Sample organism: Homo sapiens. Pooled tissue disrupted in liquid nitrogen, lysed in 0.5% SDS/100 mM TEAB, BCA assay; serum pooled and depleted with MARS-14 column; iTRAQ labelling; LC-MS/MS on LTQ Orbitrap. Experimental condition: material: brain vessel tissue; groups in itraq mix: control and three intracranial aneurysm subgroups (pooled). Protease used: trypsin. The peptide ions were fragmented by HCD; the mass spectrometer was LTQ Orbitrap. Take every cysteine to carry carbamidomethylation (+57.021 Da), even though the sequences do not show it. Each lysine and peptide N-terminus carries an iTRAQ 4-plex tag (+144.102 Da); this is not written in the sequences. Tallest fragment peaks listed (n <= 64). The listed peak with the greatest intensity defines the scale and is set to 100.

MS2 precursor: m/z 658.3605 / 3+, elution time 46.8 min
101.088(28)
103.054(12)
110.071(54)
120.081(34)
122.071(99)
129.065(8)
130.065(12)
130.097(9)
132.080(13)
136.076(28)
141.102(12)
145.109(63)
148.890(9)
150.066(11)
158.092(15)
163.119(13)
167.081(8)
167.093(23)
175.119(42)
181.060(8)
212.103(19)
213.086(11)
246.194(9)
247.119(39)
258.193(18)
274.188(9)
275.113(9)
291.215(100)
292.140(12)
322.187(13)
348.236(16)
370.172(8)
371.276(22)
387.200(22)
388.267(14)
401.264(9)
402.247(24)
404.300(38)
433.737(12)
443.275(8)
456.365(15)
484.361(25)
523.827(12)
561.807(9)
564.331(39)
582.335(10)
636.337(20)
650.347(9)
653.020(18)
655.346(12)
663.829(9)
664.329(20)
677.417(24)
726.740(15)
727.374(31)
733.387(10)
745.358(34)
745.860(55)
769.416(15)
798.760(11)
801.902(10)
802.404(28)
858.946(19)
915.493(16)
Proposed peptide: LLIYSNNQRPSGVPDR (confidence 90%)
PTMs: only the fixed ones
Elemental formula: C83[13C]3H141N26[15N]O26
Precursor error: -0.8 ppm
Share of listed intensity explained: 29%
Bond coverage: 7 of 15
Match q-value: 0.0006
Order taken from the database: S5-R9, P10-V13, P14-D15
Peak assignments: {"136.076": "immonium Y", "145.109": "cleaved tag", "158.092": "y(1)-17", "175.119": "y(1)", "258.193": "b(1)", "370.172": "y(3)-17", "371.276": "b(2)", "387.200": "y(3)", "456.365": "a(3)", "484.361": "b(3)", "663.829": "y(12)(2+)", "727.374": "y(7)", "745.358": "y(13)(2+)", "745.860": "y(13)(2+) isotope", "801.902": "y(14)(2+)"}